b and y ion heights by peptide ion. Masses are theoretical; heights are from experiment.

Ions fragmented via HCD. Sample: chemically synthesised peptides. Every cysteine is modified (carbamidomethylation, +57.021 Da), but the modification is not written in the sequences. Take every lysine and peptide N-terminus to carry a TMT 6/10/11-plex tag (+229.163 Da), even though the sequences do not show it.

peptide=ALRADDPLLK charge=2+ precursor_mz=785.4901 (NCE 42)
301.2073 190 b1
376.2757 539 y1
378.7319 40 b5(2+)
436.2454 110 b6(2+)
484.7718 20 b7(2+)
489.3598 170 y2
570.3925 90 b3
602.4438 30 y3
641.4296 30 b4
699.4966 480 y4
756.4565 330 b5
814.5236 40 y5
871.4835 999 b6
1081.6204 20 b8
1194.7043 20 b9

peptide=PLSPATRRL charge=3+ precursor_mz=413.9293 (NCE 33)
288.2030 67 y2
327.2230 67 b1
357.2245 133 y6(2+)
400.7405 133 y7(2+)
440.3070 866 b2
457.2825 67 y8(2+)
476.7925 133 b7(2+)
527.3391 999 b3
713.4417 67 y6

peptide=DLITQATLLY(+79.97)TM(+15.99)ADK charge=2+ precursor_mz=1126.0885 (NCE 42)
345.1971 999 b1
376.2757 839 y1
458.2812 659 b2
491.3027 140 y2
562.3398 100 y3
571.3653 370 b3
672.4130 200 b4
800.4716 160 b5
871.5087 120 b6
972.5563 90 b7
1085.6404 40 b8

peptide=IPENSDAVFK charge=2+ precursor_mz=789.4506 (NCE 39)
343.2543 999 b1
376.2757 420 y1
440.3070 20 b2
523.3442 549 y2
569.3496 60 b3
618.3271 30 y9(2+)
622.4125 180 y3
683.3926 30 b4
693.4497 340 y4
770.4246 10 b5
808.4766 60 y5
885.4515 100 b6
895.5087 70 y6
956.4886 60 b7
1009.5516 70 y7
1055.5570 40 b8
1138.5941 30 y8
1202.6255 10 b9
1235.6470 280 y9

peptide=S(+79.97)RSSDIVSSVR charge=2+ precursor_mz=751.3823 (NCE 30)
175.1190 549 y1
274.1874 50 y2
361.2194 40 y3
397.1686 60 b1
448.2514 60 y4
547.3198 40 y5
553.3016 110 y10(2+)
571.2762 40 b8(2+)
660.4039 999 y6
842.3607 80 b5
862.4629 50 y8
949.4949 130 y9

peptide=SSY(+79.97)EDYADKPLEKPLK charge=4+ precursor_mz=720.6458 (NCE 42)
293.7099 10 y3(2+)
317.2022 260 b1
376.2757 629 y1
404.2343 140 b2
428.2881 30 y7(3+)
472.3389 320 y4(2+)
489.3598 120 y2
536.8602 110 y5(2+)
547.3741 849 y8(3+)
585.7164 70 y9(3+)
586.4125 999 y3
593.4022 50 y6(2+)
609.3954 60 y10(3+)
641.9286 589 y7(2+)
647.2639 70 b3
663.7499 310 y11(3+)
702.0922 30 y12(3+)
765.3902 20 b13(3+)
776.3065 100 b4
799.3630 110 b9(2+)
820.5576 90 y8(2+)
891.3334 549 b5
913.5895 30 y10(2+)
943.6705 70 y4
968.9527 30 b12(2+)
1054.3967 100 b6
1072.7130 30 y5
1125.4340 80 b7
1240.4608 320 b8

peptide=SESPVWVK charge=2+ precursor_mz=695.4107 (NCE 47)
317.2022 679 b1
376.2757 999 y1
446.2448 989 b2
475.3441 639 y2
533.2769 939 b3
630.3297 140 b4
661.4235 529 y3
729.3980 629 b5
915.4774 260 b6

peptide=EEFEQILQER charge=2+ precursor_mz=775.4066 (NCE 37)
175.1190 619 y1
304.1616 90 y2
359.2128 310 b1
432.2201 100 y3
488.2554 380 b2
545.3042 120 y4
635.3238 280 b3
658.3882 90 y5
764.3664 460 b4
786.4468 260 y6
892.4250 999 b5
915.4894 120 y7
1005.5090 430 b6
1062.5579 240 y8
1118.5931 190 b7
1191.6005 250 y9
1246.6517 60 b8